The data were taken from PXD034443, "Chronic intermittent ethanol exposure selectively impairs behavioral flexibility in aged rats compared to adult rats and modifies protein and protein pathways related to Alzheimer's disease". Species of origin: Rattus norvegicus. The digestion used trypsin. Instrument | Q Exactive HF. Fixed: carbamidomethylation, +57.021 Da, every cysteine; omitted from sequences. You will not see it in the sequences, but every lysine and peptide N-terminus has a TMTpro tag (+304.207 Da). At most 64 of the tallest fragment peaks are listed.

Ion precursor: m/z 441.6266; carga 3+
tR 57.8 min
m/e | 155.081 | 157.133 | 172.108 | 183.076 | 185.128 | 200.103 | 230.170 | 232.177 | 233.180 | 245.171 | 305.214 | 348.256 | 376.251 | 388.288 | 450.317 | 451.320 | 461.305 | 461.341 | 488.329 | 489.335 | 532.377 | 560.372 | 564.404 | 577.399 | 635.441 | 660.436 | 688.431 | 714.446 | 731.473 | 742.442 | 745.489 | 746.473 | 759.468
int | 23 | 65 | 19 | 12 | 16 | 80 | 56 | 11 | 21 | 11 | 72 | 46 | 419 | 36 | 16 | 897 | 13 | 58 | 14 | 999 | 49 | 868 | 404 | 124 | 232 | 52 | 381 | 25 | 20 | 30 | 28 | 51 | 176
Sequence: ALAQAIK - 0.65 or ALAQALK - 0.35
Leucine and isoleucine cannot be told apart here.
Neutral mass: 1321.858 Da
Identified fragments, assuming the first: 451.320 y1 | 564.404 y2 | 635.441 y3 | 376.251 b1 | 489.335 b2 | 560.372 b3 | 688.431 b4 | 759.468 b5 | 745.489 y4-H2O | 746.473 y4-NH3 | 742.442 b5-NH3 | 348.256 a1 | 461.341 a2 | 532.377 a3 | 660.436 a4 | 731.473 a5 | 157.133 int. LA-CO | 172.108 int. AQ-CO | 185.128 int. LA | 200.103 int. AQ | 305.214 intact tag